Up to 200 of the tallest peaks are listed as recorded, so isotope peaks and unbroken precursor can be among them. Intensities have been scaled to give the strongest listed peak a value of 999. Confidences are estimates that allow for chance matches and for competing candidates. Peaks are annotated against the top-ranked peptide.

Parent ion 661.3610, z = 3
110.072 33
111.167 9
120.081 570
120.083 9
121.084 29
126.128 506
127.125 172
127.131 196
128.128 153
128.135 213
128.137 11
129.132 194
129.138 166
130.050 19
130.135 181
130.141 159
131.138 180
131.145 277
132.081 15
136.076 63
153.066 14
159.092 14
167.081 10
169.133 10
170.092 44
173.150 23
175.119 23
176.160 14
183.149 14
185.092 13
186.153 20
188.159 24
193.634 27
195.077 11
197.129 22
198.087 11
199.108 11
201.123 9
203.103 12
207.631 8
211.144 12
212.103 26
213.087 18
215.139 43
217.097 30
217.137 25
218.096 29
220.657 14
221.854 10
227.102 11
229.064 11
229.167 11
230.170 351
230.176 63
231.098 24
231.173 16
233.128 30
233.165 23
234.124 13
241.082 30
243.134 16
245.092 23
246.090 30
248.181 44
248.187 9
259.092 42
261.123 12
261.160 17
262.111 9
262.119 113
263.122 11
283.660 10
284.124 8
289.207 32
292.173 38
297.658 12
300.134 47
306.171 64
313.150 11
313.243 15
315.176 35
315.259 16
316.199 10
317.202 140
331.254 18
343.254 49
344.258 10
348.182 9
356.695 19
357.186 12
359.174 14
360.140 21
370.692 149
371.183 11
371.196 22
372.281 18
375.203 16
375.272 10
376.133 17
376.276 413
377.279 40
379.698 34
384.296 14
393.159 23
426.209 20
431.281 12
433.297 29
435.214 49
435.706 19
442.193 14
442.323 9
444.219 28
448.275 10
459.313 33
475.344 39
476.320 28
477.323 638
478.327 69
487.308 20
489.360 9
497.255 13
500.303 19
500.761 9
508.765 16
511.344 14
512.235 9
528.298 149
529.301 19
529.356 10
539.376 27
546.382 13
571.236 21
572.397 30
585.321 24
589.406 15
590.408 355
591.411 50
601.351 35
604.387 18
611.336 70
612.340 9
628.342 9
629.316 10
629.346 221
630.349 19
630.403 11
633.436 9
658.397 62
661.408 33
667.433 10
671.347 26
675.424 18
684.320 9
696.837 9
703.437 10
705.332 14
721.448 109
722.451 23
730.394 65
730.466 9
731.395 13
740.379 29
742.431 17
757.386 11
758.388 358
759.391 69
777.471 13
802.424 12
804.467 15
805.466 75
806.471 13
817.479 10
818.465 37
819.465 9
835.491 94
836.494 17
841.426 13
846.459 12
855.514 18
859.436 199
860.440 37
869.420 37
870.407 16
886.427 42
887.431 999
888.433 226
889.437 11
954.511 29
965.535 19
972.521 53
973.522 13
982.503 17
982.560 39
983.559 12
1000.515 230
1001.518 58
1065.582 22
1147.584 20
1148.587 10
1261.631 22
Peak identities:
  376.276 y1 +K[TMT6plex]
  477.323 y2 +T
  590.408 y3 +L
  721.448 y4 +M
  835.491 y5 +N
  982.560 y6 +F
  317.202 b1 +[TMT6plex]-S
  528.298 b3 +PN
  629.346 b4 +T
  758.388 b5 +E
  887.431 b6 +E
  1000.515 b7 +I
  1147.584 b8 +F
  1261.631 b9 +N
  459.313 y2-H2O
  572.397 y3-H2O
  703.437 y4-H2O
  817.479 y5-H2O
  818.465 y5-NH3
  965.535 y6-NH3
  611.336 b4-H2O
  740.379 b5-H2O
  869.420 b6-H2O
  870.407 b6-NH3
  982.503 b7-H2O
  289.207 a1
  500.303 a3
  601.351 a4
  730.394 a5
  859.436 a6
  972.521 a7
  197.129 internal LT-H2O
  203.103 internal TE-CO
  212.103 internal PN
  213.087 internal TE-H2O
  215.139 internal LT
  218.096 internal NM-CO
  231.098 internal TE
  233.165 internal IF-CO
  234.124 internal FN-CO
  241.082 internal EE-H2O
  243.134 internal EI
  246.090 internal NM
  259.092 internal EE
  261.160 internal IF
  262.119 internal FN
  313.150 internal PNT
  359.174 internal NML
  360.140 internal TEE
  375.203 internal IFN
  393.159 internal FNM
  442.193 internal PNTE
  571.236 internal PNTEE
  684.320 internal PNTEEI
  120.081 imm(F)
  230.170 whole tag
  126.128 tag reporter
  127.125 tag reporter
  127.131 tag reporter
  128.128 tag reporter
  128.135 tag reporter
  128.137 tag reporter
  129.132 tag reporter
  129.138 tag reporter
  130.135 tag reporter
  130.141 tag reporter
  131.138 tag reporter
  131.145 tag reporter
  121.084 imm(F) M+1
  231.173 whole tag M+1
  263.122 internal FN M+1
  377.279 y1 M+1
  478.327 y2 M+1
  529.301 b3 M+1
  591.411 y3 M+1
  612.340 b4-H2O M+1
  630.349 b4 M+1
  722.451 y4 M+1
  731.395 a5 M+1
  759.391 b5 M+1
  819.465 y5-NH3 M+1
  836.494 y5 M+1
  860.440 a6 M+1
  888.433 b6 M+1
  889.437 b6 M+2
  973.522 a7 M+1
  983.559 y6 M+1
  1001.518 b7 M+1
  1148.587 b8 M+1
Putative peptide: [TMT6plex]-SPNTEEIFNMLTK[TMT6plex] (0.99)
Calculated monoisotopic mass: 1981.0596 Da
Share of listed intensity explained: 80%
Backbone bonds with an ion: 11 of 12
Protein match: Transcription elongation factor SPT6 (SUPT6H, Q7KZ85)
Apparently also in the isolation window: [TMT6plex]-GDINILLIGDPSVAK[TMT6plex] [z=3] - y3 546.382, y5 730.466, b5 742.431, b6 855.514

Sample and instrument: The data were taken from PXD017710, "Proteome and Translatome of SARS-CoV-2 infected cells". The sample comes from Homo sapiens. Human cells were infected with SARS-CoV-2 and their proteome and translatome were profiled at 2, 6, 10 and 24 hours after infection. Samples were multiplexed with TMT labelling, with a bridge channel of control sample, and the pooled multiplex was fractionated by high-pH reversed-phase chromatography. Conditions of this sample: run type: fraction series; material: cells; fraction: 6. Protease for the digest: trypsin. The instrument was Q Exactive HF, and the fragmentation method was HCD.